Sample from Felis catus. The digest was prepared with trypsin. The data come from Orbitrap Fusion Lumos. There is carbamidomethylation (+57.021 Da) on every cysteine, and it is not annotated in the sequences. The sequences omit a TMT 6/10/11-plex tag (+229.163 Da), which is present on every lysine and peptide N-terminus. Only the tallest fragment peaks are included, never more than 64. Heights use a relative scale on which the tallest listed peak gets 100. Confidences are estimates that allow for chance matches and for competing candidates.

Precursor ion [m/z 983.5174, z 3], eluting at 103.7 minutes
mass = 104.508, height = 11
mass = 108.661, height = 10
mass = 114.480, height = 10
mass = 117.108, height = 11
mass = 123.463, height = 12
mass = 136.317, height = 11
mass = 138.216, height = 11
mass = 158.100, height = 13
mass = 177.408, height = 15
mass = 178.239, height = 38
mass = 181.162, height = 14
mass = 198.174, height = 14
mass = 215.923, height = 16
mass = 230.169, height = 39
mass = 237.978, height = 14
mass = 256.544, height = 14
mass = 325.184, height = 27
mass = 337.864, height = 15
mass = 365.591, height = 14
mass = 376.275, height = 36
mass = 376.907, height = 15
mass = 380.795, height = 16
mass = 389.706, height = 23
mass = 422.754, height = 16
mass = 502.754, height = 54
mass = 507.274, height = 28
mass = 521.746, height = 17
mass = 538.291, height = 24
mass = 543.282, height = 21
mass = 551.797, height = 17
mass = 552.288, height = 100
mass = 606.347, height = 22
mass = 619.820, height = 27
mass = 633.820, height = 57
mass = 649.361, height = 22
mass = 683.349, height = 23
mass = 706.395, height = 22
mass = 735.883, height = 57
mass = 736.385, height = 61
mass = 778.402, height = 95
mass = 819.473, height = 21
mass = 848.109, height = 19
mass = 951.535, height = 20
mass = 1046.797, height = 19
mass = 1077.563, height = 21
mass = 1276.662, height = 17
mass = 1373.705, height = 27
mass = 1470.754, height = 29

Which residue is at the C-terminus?
That is lysine (K).

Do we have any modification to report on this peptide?
Yes, the peptide bears deamidation on Q7.

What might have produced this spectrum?
GQPHEPQ[+0.9840]VYVLPPAQEELSENK - 0.95

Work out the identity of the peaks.
y1 +K at 376.275, y4 +SEN at 706.395, y5 +L at 819.473, y7 +EE at 1077.563, y9 +AQ at 1276.662, y10 +P at 1373.705, y11 +P at 1470.754, y11^2+ at 735.883, b4 at 649.361, b4^2+ at 325.184, b5 +E at 778.402, b5^2+ at 389.706, b7^2+ +PQ[+0.9840] at 502.754, b8^2+ +V at 552.288, b9^2+ +Y at 633.820, b10^2+ +V at 683.349, b8-H2O^2+ at 543.282, tag ion at 230.169, y11^2+ iso1 at 736.385

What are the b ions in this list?
b4, b5, b7, b8, b9 and b10.